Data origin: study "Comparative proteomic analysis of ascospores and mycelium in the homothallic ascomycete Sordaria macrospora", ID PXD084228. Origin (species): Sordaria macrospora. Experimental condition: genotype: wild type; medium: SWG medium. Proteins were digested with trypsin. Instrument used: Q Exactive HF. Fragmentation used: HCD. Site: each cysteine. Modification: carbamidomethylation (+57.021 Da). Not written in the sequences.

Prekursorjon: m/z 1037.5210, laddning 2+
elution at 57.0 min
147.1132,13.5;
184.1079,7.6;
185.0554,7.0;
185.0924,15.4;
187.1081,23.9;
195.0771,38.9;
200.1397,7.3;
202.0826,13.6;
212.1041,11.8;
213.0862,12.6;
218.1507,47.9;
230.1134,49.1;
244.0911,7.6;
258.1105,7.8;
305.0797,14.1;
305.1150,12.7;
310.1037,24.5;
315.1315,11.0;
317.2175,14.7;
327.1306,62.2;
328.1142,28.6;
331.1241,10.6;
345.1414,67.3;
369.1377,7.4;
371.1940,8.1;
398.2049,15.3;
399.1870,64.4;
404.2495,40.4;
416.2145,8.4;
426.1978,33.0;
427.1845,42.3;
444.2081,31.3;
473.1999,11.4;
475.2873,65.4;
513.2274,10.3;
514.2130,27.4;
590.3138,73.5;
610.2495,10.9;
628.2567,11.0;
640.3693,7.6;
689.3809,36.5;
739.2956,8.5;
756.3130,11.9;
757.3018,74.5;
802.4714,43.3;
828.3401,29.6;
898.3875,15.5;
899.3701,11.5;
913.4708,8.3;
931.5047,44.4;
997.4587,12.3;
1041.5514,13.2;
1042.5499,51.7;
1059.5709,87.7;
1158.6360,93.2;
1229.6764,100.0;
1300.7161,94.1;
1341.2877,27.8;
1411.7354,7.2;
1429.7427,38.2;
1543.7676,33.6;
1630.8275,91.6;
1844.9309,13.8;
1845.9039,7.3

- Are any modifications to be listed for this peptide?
  No reportable modification.

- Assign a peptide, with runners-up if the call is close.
  QTDVSNEAAVQELVDASVAK - secure, 99%

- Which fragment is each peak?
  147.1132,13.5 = y1;
184.1079,7.6 = unassigned;
185.0554,7.0 = unassigned;
185.0924,15.4 = unassigned;
187.1081,23.9 = int VS;
195.0771,38.9 = unassigned;
200.1397,7.3 = y2-H2O;
202.0826,13.6 = int SN;
212.1041,11.8 = b2-H2O;
213.0862,12.6 = b2-NH3;
218.1507,47.9 = y2;
230.1134,49.1 = b2;
244.0911,7.6 = int NE;
258.1105,7.8 = int QE;
305.0797,14.1 = unassigned;
305.1150,12.7 = unassigned;
310.1037,24.5 = unassigned;
315.1315,11.0 = int NEA;
317.2175,14.7 = y3;
327.1306,62.2 = b3-H2O;
328.1142,28.6 = b3-NH3;
331.1241,10.6 = int SNE;
345.1414,67.3 = b3;
369.1377,7.4 = unassigned;
371.1940,8.1 = int QEL;
398.2049,15.3 = unassigned;
399.1870,64.4 = unassigned;
404.2495,40.4 = y4;
416.2145,8.4 = a4;
426.1978,33.0 = b4-H2O;
427.1845,42.3 = b4-NH3;
444.2081,31.3 = b4;
473.1999,11.4 = unassigned;
475.2873,65.4 = y5;
513.2274,10.3 = b5-H2O;
514.2130,27.4 = b5-NH3;
590.3138,73.5 = y6;
610.2495,10.9 = unassigned;
628.2567,11.0 = b6-NH3;
640.3693,7.6 = unassigned;
689.3809,36.5 = y7;
739.2956,8.5 = unassigned;
756.3130,11.9 = b7-H2O;
757.3018,74.5 = b7-NH3;
802.4714,43.3 = y8;
828.3401,29.6 = b8-NH3;
898.3875,15.5 = b9-H2O;
899.3701,11.5 = b9-NH3;
913.4708,8.3 = unassigned;
931.5047,44.4 = y9;
997.4587,12.3 = b10-H2O;
1041.5514,13.2 = y10-H2O;
1042.5499,51.7 = y10-NH3;
1059.5709,87.7 = y10;
1158.6360,93.2 = y11;
1229.6764,100.0 = y12;
1300.7161,94.1 = y13;
1341.2877,27.8 = unassigned;
1411.7354,7.2 = y14-H2O;
1429.7427,38.2 = y14;
1543.7676,33.6 = unassigned;
1630.8275,91.6 = y16;
1844.9309,13.8 = y18;
1845.9039,7.3 = unassigned

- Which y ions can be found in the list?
  y1, y2, y3, y4, y5, y6, y7, y8, y9, y10, y11, y12, y13, y14, y16 and y18.

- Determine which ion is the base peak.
  It is y12 at m/z 1229.6764: the last 12 residues (AVQELVDASVAK), charge 1+.

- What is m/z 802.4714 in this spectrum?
  Peak at m/z 802.4714, assigned y8: the last 8 residues (LVDASVAK), charge 1+.